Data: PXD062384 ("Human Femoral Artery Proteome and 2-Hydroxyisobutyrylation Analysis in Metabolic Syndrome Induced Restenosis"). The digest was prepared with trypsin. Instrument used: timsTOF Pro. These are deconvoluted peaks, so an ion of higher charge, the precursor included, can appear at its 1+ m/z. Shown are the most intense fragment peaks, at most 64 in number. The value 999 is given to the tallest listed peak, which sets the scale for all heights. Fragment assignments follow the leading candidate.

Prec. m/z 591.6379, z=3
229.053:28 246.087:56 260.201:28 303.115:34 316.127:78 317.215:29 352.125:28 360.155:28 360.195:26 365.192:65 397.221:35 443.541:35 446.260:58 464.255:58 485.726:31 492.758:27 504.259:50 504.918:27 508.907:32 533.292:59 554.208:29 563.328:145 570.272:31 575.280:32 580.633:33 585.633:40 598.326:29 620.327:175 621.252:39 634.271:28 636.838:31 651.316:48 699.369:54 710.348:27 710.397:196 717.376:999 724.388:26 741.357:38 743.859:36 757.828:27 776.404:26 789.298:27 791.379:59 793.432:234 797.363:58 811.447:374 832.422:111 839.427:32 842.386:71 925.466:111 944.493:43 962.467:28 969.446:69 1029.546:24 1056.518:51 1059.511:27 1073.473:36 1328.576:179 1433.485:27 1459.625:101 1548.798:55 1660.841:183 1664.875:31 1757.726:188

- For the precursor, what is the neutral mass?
  Neutral mass = 3 × (m/z − 1.00728) = 1771.892 Da.

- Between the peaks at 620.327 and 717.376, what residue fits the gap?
  The spacing comes out at 97.049. That corresponds to proline (P), residue mass 97.053.

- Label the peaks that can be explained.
  260.201 = y2 +LK; 317.215 = y3 +G; 446.260 = y4 +E; 533.292 = y5 +S; 620.327 = y6 +S; 717.376 = y7 +P; 962.467 = y9 +MN; 365.192 = b3 +NLH; 464.255 = b4 +V; 563.328 = b5 +V; 710.397 = b6 +F; 811.447 = b7 +T; 1056.518 = b9 +MN; 699.369 = y7-H2O; 793.432 = b7-H2O; 397.221 = b7-H2O++; 925.466 = b8-NH3; 585.633 = p-H2O+++

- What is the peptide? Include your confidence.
  NLHVVFTMNPSSEGLK - 99%

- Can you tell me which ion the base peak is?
  The signal at m/z 717.376 is annotated y7: the last 7 residues (PSSEGLK), charge 1+.

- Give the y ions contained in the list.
  y2, y3, y4, y5, y6, y7 and y9.